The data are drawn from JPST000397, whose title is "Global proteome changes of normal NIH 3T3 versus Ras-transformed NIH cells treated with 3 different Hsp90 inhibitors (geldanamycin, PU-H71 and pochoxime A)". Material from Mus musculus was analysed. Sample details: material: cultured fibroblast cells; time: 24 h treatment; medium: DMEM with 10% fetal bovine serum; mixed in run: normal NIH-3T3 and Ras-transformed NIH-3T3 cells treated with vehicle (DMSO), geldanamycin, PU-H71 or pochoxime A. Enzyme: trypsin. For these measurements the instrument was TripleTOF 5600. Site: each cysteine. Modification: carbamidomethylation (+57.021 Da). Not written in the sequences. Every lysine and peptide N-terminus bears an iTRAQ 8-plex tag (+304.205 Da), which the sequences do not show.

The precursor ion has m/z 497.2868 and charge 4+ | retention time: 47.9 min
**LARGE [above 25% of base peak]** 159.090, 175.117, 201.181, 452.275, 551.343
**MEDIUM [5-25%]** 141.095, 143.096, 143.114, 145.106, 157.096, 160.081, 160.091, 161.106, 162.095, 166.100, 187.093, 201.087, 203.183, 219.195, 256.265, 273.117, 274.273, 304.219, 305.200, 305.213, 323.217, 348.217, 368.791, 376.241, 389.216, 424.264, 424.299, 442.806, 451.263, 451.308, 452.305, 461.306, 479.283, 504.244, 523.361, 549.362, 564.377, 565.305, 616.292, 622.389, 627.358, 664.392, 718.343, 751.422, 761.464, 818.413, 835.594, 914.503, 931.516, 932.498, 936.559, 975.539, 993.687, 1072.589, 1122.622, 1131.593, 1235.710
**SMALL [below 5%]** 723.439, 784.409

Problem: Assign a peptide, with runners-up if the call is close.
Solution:
- FVAELWKDVDR	99%

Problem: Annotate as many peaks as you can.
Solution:
ion	m/z
imm W	159.090
y1	175.117
y2-NH3	273.117
whole tag	305.213
y3	389.216
b1	452.275
y4	504.244
a2	523.361
b2	551.343
b3	622.389
a4	723.439
b4	751.422
y5	936.559
y6	1122.622
y7	1235.710

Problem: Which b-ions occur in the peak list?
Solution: b1, b2, b3 and b4.

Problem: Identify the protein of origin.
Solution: Myosin-10 (Myh10, Q61879), residues 614 to 624.

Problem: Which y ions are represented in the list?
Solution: y1, y3, y4, y5, y6 and y7.